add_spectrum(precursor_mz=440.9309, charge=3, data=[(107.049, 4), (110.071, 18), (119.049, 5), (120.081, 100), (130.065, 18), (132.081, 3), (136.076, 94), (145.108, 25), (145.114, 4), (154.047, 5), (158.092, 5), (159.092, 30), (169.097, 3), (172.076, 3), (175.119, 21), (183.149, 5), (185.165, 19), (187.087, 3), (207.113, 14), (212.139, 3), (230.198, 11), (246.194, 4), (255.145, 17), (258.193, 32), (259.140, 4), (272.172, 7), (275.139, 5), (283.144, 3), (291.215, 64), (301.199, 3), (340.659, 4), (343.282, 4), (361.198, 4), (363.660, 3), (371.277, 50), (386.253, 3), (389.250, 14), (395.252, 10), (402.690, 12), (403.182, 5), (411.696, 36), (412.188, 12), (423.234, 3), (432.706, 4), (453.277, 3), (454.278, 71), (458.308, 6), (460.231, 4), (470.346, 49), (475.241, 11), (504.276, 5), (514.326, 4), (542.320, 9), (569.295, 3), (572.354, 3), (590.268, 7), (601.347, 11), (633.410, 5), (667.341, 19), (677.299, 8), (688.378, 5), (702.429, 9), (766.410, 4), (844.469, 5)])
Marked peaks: y1 +K(itraq4) (291.215), y2 +Y (454.278), y3 +F (601.347), y4 +S (688.378), b1 +(itraq4)-L (258.193), b2 +L (371.277), b3 +V (470.346), b4 +Y (633.410), b5-H2O (702.429), a1 (230.198), a2 (343.282), immonium F (120.081), immonium Y (136.076), tag ion (145.108)
Proposed sequence: (itraq4)-LLVYSFYK(itraq4) - almost certain
Chemical formula: C61[13C]6H101N11[15N]2O14 | Theoretical neutral mass: 1319.7733 Da | Share of listed intensity explained: 56% | Backbone bonds with an ion: 7 of 7 | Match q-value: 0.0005 | From protein: Diazepam-binding inhibitor-like 5 (Dbil5, O09035) | Order not fixed by the main ion series: none

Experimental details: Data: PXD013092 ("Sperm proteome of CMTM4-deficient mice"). The sample was taken from Mus musculus. Experimental condition: material: sperm; itraq mix: Cmtm4 knockout and wild type. Enzymatic digestion was performed using trypsin. Spectra were acquired on Q Exactive.